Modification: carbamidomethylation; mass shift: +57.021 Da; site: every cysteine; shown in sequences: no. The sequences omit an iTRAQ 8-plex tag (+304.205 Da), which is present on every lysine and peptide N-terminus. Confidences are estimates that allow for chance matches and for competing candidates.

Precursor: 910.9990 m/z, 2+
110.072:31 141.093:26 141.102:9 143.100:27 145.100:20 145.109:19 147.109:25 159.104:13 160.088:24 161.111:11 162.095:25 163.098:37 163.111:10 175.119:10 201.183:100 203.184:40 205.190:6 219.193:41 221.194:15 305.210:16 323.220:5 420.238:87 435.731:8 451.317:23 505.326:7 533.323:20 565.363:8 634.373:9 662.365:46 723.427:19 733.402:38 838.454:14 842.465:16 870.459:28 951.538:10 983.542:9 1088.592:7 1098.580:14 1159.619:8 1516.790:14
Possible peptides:
  DLEAHIDSANK [confident, 99%]
Modified residues: only the fixed ones
Calculated mass: 1819.9890 Da
Matched intensity: 44%
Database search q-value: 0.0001
Species: Homo sapiens
Precursor neutral mass: 1819.983 Da
Marked peaks: 451.317 y1, 565.363 y2, 723.427 y4, 838.454 y5, 951.538 y6, 1088.592 y7, 420.238 b1, 533.323 b2, 662.365 b3, 733.402 b4, 870.459 b5, 435.731 b5^2, 983.542 b6, 505.326 a2, 634.373 a3, 842.465 a5, 110.072 Imm-H, 305.210 cleaved tag

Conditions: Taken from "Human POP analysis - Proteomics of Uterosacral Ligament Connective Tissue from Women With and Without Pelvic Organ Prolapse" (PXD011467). Sample organism: Homo sapiens. Recorded for this sample: material: uterosacral ligament connective tissue. Digestion enzyme: trypsin. The mass spectrometer used for acquisition was Q Exactive.